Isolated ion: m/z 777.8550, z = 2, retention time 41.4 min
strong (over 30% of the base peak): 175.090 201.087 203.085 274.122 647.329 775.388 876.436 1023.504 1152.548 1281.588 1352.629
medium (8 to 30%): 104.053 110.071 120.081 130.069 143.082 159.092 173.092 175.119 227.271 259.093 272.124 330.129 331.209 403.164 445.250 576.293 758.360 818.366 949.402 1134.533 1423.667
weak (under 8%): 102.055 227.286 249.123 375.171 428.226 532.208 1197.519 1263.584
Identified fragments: y1 +R 175.119, y3 +GV 331.209, y4 +N 445.250, y5 +M 576.293, y6 +A 647.329, y7 +Q 775.388, y8 +T 876.436, y9 +F 1023.504, y10 +E 1152.548, y11 +E 1281.588, y12 +A 1352.629, y13 +A 1423.667, b2 +MA 203.085, b3 +A 274.122, b4 +E 403.164, b5 +E 532.208, y4-NH3 428.226, y7-NH3 758.360, y10-H2O 1134.533, y11-H2O 1263.584, a2 175.090, a4 375.171, internal-AA 143.082, internal-AE-CO 173.092, internal-AE 201.087, internal-FT 249.123, internal-EE 259.093, internal-AAE 272.124, internal-AEE 330.129, imm. E 102.055, imm. M 104.053, imm. F 120.081
Top hit: MAAEEFTQAMNGVR
Assignment confidence: 99%
Mass error: -0.8 ppm
Share of listed intensity explained: 90%
Cleavages seen: 12 of 13
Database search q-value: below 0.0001

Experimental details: The peptides come from proteins digested with trypsin. The fragments were produced by HCD.